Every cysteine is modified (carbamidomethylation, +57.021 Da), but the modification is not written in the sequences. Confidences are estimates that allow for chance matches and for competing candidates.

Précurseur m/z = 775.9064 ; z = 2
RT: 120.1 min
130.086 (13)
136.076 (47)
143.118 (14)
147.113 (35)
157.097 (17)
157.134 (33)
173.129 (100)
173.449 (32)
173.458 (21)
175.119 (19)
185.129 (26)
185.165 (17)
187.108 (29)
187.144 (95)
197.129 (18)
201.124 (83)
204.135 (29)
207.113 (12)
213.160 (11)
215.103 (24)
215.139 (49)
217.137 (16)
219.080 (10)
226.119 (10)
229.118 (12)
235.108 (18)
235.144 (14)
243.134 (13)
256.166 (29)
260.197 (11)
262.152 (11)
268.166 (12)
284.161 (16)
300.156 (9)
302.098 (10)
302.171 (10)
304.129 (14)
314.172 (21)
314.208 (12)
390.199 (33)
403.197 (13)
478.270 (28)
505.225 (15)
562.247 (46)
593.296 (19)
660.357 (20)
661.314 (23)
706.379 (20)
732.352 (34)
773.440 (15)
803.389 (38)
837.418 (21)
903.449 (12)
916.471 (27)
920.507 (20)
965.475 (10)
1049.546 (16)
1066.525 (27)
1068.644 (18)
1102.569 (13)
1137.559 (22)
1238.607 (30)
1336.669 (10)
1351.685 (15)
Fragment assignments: 147.113: y1 | 204.135: y2 | 390.199: y4 | 505.225: y5 | 562.247: y6 | 661.314: y7 | 732.352: y8 | 803.389: y9 | 916.471: y10 | 1102.569: y12 | 1336.669: y14 | 215.139: b2 | 302.171: b3 | 130.086: y1-NH3 | 187.108: y2-NH3 | 197.129: b2-H2O | 284.161: b3-H2O | 187.144: a2 | 256.166: internal LAA | 302.098: internal DGE
Proposed peptides: {"TISFSVLAAVGDGEGK": "99%"}
PTMs: none | Elemental formula: C68H111N17O24 | Calculated mass: 1549.7988 Da | Mass error: -0.3 ppm | Explained intensity: 38% | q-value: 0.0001 | Protein match: Small ribosomal subunit protein uS5 (rpsE, Q8RIH3) | Position in protein: 28-43 | Taxon: Fusobacterium nucleatum | Residues the ladder does not order: T1-I2, S5-V6, G13-E14

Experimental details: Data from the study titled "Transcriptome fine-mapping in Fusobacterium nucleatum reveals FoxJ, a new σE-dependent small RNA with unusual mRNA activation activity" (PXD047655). The sample was sourced from Fusobacterium nucleatum subsp. nucleatum ATCC 23726. Proteins were cut into peptides with trypsin. How were the spectra acquired? On Orbitrap Fusion, using HCD.